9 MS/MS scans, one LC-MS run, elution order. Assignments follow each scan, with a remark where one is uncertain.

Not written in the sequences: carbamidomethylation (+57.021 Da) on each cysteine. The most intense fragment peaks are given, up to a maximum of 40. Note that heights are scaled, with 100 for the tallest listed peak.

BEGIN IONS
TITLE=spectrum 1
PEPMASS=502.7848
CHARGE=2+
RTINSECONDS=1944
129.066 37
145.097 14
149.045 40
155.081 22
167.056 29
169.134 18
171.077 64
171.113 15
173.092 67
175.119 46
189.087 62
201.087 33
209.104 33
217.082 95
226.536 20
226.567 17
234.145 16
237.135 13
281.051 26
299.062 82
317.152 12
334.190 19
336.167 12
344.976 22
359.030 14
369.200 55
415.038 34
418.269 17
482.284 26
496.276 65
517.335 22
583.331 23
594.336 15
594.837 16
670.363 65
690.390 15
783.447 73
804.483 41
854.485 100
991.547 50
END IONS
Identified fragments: 234.145 (y2), 418.269 (y4), 517.335 (y5), 804.483 (y8), 201.087 (b2), 173.092 (a2)
Suggested sequence: AESSIVALSK
Estimated probability: 0.90
Probable second peptide in the scan: TDTPVHALSTLGHR [z=3] - 175.119 (y1), 217.082 (b2), 369.200 (y3), 482.284 (y4), 583.331 (y5), 670.363 (y6), 783.447 (y7), 854.485 (y8), 991.547 (y9)

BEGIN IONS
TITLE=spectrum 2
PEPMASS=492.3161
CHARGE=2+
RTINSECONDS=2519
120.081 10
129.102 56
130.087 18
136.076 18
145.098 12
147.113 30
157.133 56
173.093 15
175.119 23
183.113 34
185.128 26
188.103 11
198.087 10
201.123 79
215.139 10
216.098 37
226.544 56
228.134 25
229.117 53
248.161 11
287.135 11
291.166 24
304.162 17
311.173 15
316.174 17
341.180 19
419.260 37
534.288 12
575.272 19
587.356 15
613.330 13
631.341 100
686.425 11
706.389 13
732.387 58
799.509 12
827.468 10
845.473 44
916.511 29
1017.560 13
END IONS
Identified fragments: 147.113 (y1), 587.356 (y5), 686.425 (y6), 799.509 (y7), 185.128 (b2), 129.102 (y1-H2O), 130.087 (y1-NH3), 157.133 (a2)
Suggested sequence: IALVVQNVK
Estimated probability: 0.98

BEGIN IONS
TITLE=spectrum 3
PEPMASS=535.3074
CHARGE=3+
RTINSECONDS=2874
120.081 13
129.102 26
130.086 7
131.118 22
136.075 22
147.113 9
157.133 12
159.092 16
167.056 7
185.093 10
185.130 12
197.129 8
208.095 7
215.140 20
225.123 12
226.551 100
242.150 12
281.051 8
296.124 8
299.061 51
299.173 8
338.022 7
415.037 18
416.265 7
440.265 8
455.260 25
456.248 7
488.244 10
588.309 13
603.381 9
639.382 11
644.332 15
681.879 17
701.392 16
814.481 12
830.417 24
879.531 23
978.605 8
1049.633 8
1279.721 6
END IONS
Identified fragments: 147.113 (y1), 603.381 (y5), 879.531 (y7), 440.265 (y7^2), 978.605 (y8), 1049.633 (y9), 681.879 (y12^2), 242.150 (b2), 129.102 (y1-H2O), 130.086 (y1-NH3), 225.123 (b2-NH3), 136.075 (immonium Y)
Suggested sequence: IQPSEAVYLKLNTK
Estimated probability: 0.90

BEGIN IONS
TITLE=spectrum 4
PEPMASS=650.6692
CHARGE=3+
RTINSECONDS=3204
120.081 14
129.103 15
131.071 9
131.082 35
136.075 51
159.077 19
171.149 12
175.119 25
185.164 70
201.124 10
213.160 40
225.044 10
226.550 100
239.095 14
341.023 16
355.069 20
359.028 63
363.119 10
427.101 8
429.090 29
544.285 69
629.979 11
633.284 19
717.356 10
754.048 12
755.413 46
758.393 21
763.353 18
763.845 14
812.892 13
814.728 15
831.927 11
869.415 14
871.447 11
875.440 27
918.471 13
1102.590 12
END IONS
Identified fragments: 175.119 (y1), 544.285 (y5), 758.393 (y7), 871.447 (y8), 763.353 (y14^2), 812.892 (y15^2), 869.415 (y16^2), 213.160 (b2), 185.164 (a2)
Suggested sequence: VIIVTGDEDHLVDPANSR
Estimated probability: 0.90

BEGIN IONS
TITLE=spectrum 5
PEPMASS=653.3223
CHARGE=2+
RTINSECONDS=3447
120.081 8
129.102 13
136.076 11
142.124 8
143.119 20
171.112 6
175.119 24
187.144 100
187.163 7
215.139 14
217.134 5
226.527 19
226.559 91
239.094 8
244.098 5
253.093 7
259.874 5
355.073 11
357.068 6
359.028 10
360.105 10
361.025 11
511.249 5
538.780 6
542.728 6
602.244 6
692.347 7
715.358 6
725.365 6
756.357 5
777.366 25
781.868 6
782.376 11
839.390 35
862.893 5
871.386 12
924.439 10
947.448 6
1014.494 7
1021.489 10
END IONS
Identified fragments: 175.119 (y1), 777.366 (y7), 924.439 (y8), 1021.489 (y9), 511.249 (y9^2), 171.112 (b2), 143.119 (a2), 120.081 (immonium F)
Suggested sequence: GLGGPFGCLNSAR
Estimated probability: 0.90

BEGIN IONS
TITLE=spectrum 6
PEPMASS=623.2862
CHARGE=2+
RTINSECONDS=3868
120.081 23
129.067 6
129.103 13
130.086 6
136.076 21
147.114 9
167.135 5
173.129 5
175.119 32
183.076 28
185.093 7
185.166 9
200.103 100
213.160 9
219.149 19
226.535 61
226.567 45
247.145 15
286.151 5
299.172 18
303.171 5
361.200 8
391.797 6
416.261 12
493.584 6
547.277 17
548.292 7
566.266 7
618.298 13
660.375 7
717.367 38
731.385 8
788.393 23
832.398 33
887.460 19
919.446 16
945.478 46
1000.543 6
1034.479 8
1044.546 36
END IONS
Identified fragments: 175.119 (y1), 361.200 (y2), 547.277 (y3), 919.446 (y7), 1034.479 (y8), 566.266 (y9^2)
Suggested sequence: NPDGSDIWWR
Estimated probability: 0.90
Probable second peptide in the scan: AQVLDWDLQR [z=2] - 200.103 (b2), 299.172 (b3), 416.261 (y3), 717.367 (y5), 832.398 (y6), 945.478 (y7), 1044.546 (y8)

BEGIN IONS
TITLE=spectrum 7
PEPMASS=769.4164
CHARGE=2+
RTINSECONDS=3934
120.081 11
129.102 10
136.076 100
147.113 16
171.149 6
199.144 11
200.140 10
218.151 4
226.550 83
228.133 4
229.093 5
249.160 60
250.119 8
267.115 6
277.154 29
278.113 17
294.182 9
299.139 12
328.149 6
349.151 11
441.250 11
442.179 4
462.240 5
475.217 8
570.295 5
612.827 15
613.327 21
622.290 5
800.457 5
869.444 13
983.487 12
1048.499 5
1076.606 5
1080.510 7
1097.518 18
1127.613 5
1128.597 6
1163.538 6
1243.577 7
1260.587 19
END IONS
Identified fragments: 147.113 (y1), 1076.606 (y10), 278.113 (b2), 349.151 (b3), 462.240 (b4), 129.102 (y1-H2O), 250.119 (a2), 136.076 (immonium Y)
Suggested sequence: NYALLNSSINTLSK
Estimated probability: 0.90
Probable second peptide in the scan: IYYNNTPTEFFK [z=2] - 277.154 (b2), 294.182 (y2), 441.250 (y3), 570.295 (y4), 869.444 (y7), 983.487 (y8), 1260.587 (y10)

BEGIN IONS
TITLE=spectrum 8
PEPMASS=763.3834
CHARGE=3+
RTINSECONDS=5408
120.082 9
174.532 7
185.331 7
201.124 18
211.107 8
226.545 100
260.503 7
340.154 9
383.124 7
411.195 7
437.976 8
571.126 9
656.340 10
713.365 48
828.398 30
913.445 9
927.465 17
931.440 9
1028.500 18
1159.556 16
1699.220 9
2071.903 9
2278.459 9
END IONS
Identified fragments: 656.340 (y6), 713.365 (y7), 828.398 (y8), 927.465 (y9), 1028.500 (y10), 1159.556 (y11), 931.440 (b9), 211.107 (b2-H2O), 340.154 (b3-H2O), 411.195 (b4-H2O), 913.445 (b9-H2O), 201.124 (a2), 120.082 (immonium F)
Suggested sequence: EVEALGFNAVVMTVDGPVNGNR
Estimated probability: 0.90

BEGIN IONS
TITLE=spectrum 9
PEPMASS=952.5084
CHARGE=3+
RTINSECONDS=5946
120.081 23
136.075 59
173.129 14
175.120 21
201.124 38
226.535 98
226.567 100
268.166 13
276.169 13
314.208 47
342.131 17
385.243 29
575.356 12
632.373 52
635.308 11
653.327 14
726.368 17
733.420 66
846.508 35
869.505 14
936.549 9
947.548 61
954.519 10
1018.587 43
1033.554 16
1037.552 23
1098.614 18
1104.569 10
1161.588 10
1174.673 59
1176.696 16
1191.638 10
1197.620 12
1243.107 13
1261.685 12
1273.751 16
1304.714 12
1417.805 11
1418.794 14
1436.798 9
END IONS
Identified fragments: 175.120 (y1), 869.505 (y7), 1098.614 (y10), 1261.685 (y11), 1191.638 (y21-H2O^2), 120.081 (immonium F), 136.075 (immonium Y)
Suggested sequence: VGISVSGESLEYFIIYGATPLEILER
Estimated probability: 0.60

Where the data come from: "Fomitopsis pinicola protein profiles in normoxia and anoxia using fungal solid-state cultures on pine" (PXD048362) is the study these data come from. The sample material stems from Fomitopsis pinicola. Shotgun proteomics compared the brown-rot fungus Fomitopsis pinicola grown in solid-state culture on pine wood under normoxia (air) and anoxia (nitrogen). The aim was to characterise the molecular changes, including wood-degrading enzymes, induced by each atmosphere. The digestion used trypsin. MS instrument: Orbitrap Exploris 480.